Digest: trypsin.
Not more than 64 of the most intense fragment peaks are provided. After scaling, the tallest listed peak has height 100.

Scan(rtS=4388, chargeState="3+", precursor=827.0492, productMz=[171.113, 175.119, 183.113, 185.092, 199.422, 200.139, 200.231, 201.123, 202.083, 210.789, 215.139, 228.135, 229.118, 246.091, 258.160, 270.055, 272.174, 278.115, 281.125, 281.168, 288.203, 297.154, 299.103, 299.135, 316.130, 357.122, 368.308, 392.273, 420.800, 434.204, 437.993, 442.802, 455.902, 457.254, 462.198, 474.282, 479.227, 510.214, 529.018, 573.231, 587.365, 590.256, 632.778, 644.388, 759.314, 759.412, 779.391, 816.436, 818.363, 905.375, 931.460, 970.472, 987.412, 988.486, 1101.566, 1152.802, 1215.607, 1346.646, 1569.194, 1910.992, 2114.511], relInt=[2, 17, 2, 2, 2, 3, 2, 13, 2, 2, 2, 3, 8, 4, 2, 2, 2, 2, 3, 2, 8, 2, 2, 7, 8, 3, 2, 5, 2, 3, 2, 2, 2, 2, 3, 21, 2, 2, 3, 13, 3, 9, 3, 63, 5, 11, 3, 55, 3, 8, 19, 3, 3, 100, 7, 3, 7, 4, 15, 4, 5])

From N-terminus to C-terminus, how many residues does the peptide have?
The peptide is 21 residues long.

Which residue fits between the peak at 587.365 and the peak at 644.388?
Delta = 57.023; match: glycine (G) (residue mass 57.021).

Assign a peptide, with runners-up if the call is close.
1. VEPSNYQWEMNLGDGN(+0.98)GIWIR | 99%

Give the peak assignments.
171.113 int. LG
175.119 y1
185.092 int. PS
200.139 int. NL-CO
201.123 a2
202.083 int. SN
228.135 int. NL
229.118 b2
246.091 int. MN
278.115 int. NY
281.125 int. PSN-H2O
288.203 y2
299.135 int. PSN
316.130 int. WE
457.254 y3-NH3
462.198 int. PSNY
474.282 y3
510.214 b5-NH3
587.365 y4
590.256 int. PSNYQ
644.388 y5
759.412 y6
816.436 y7
818.363 b7
931.460 y8
970.472 y9-H2O
987.412 b8-NH3
988.486 y9
1101.566 y10
1215.607 y11
1346.646 y12